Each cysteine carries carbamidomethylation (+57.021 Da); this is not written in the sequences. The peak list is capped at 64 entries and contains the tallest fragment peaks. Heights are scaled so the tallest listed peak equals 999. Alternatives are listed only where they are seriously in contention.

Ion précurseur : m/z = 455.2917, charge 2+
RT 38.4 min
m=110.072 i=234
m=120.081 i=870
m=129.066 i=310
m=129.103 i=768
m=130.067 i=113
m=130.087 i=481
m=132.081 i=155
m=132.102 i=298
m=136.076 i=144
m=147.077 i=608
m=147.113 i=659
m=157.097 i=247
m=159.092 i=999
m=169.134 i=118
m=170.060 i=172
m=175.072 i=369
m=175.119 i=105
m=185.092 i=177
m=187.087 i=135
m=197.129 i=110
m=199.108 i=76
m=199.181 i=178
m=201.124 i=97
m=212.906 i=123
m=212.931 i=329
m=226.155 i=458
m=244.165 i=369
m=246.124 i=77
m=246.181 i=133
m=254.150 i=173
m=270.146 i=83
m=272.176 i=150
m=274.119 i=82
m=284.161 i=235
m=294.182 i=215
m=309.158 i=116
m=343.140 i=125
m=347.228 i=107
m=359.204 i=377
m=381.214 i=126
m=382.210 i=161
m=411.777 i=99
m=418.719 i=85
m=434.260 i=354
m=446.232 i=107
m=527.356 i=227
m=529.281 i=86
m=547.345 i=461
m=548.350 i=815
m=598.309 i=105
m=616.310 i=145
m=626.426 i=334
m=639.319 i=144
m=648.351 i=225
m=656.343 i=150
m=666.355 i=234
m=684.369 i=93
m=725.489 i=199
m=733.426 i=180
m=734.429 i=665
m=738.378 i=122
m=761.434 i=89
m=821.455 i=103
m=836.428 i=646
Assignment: SPVVGILPK
Est. probability: 0.99
Competing matches: nothing close
Chemical formula: C43H76N10O11
Calculated monoisotopic mass: 908.5695 Da
Precursor error: -0.7 ppm
Bond coverage: 6 of 8
Measured neutral mass: 908.569 Da
Order not shown by the fragments: G5-L7
Peak annotations:
m=110.072 i=234 <?>
m=120.081 i=870 <?>
m=129.066 i=310 <?>
m=129.103 i=768 <y1-H2O>
m=130.067 i=113 <?>
m=130.087 i=481 <y1-NH3>
m=132.081 i=155 <?>
m=132.102 i=298 <?>
m=136.076 i=144 <?>
m=147.077 i=608 <?>
m=147.113 i=659 <y1>
m=157.097 i=247 <a2>
m=159.092 i=999 <?>
m=169.134 i=118 <?>
m=170.060 i=172 <?>
m=175.072 i=369 <?>
m=175.119 i=105 <?>
m=185.092 i=177 <b2>
m=187.087 i=135 <?>
m=197.129 i=110 <?>
m=199.108 i=76 <?>
m=199.181 i=178 <?>
m=201.124 i=97 <?>
m=212.906 i=123 <?>
m=212.931 i=329 <?>
m=226.155 i=458 <y2-H2O>
m=244.165 i=369 <y2>
m=246.124 i=77 <?>
m=246.181 i=133 <?>
m=254.150 i=173 <?>
m=270.146 i=83 <?>
m=272.176 i=150 <?>
m=274.119 i=82 <?>
m=284.161 i=235 <b3>
m=294.182 i=215 <?>
m=309.158 i=116 <?>
m=343.140 i=125 <?>
m=347.228 i=107 <?>
m=359.204 i=377 <?>
m=381.214 i=126 <?>
m=382.210 i=161 <?>
m=411.777 i=99 <y8++>
m=418.719 i=85 <?>
m=434.260 i=354 <?>
m=446.232 i=107 <?>
m=527.356 i=227 <y5>
m=529.281 i=86 <?>
m=547.345 i=461 <?>
m=548.350 i=815 <?>
m=598.309 i=105 <?>
m=616.310 i=145 <?>
m=626.426 i=334 <y6>
m=639.319 i=144 <?>
m=648.351 i=225 <?>
m=656.343 i=150 <?>
m=666.355 i=234 <?>
m=684.369 i=93 <?>
m=725.489 i=199 <y7>
m=733.426 i=180 <?>
m=734.429 i=665 <?>
m=738.378 i=122 <?>
m=761.434 i=89 <?>
m=821.455 i=103 <?>
m=836.428 i=646 <?>

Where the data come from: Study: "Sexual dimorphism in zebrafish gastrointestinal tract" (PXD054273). The origin of the sample is Danio rerio. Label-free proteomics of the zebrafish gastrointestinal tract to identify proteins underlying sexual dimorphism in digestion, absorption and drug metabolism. Sample conditions: material: gastrointestinal tract. Digestion was done with trypsin. The peptide ions were fragmented by HCD; the mass spectrometer was Q Exactive HF.